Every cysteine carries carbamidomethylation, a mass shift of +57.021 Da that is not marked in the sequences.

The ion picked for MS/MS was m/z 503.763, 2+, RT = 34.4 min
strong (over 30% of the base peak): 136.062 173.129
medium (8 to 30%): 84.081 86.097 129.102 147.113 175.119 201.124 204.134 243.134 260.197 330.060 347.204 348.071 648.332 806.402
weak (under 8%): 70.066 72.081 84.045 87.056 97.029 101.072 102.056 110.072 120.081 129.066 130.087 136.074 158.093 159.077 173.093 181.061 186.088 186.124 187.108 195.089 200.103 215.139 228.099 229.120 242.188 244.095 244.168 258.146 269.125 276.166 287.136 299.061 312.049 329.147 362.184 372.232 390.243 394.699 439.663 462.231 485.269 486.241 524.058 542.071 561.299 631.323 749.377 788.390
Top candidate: SLGTSVDTAR (confidence 0.99)
Modified residues: none
Molecular formula: C40H71N13O17
Share of listed intensity explained: 38%
Source protein: Acetyl-CoA hydrolase (acer-1, Q18599)
Residues: 164-173
Observed mass: 1005.511 Da
Stretches of unproven order: S1-L2, T8-A9
Matched peaks: 175.12 = y1, 347.20 = y3, 462.23 = y4, 561.30 = y5, 648.33 = y6, 749.38 = y7, 806.40 = y8, 201.12 = b2, 258.15 = b3, 158.09 = y1-NH3, 788.39 = y8-H2O, 394.70 = y8-H2O^2, 173.13 = a2, 72.08 = immonium V, 86.10 = immonium L/I

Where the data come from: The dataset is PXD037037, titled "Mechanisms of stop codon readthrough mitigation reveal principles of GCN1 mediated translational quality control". Species in the dataset: Caenorhabditis elegans and Homo sapiens. Digestion protease: trypsin. For these measurements the instrument was Q Exactive HF and fragmentation was done by HCD.